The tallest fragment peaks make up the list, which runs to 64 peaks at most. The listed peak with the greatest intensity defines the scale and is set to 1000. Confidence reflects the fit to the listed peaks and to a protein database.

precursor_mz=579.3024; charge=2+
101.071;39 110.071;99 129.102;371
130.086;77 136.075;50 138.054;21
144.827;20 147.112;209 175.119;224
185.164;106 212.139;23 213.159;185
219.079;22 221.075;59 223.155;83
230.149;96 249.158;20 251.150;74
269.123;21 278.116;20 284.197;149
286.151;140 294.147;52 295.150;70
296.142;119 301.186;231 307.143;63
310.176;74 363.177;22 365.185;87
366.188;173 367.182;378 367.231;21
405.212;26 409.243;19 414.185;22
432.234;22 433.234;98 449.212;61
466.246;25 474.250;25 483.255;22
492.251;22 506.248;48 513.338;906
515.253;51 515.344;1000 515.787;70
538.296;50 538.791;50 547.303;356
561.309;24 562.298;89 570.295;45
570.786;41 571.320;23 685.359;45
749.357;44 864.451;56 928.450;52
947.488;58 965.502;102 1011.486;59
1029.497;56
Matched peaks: y1 +K 147.112; y2 +Y 310.176; y3 +V 409.243; y7 928.450; y8 +T 1029.497; y8^2 515.253; b2 +KT 230.149; b6 749.357; b8 +VY 1011.486; b8^2 506.248; y1-H2O 129.102; y1-NH3 130.086; y7-CH4SO 864.451; y8-CH4SO 965.502; y8-CH4SO^2 483.255; b2-H2O 212.139; b6-CH4SO 685.359; b8-CH4SO 947.488; p-CH4SO^2 547.303; p-H2O^2 570.295; p-NH3^2 570.786; immonium Y 136.075
Proposed sequence: KTTM[+15.9949]RDVYK
Confidence: 90%
Next best: n/a
Modified residues: oxidation on M4 | Formula: C49H84N14O16S | Calculated monoisotopic mass: 1156.5910 Da | Protein: Rab GDP dissociation inhibitor beta (GDI2, P50395) | Species: Homo sapiens

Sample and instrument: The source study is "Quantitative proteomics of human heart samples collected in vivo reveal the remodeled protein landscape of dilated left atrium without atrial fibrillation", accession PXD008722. organism=Homo sapiens. Experimental condition: material: right atrium biopsy; clinical group: mitral valve regurgitation; fraction: 2. Digestion was done with trypsin. The instrument in this experiment was Q Exactive; ions were fragmented by HCD.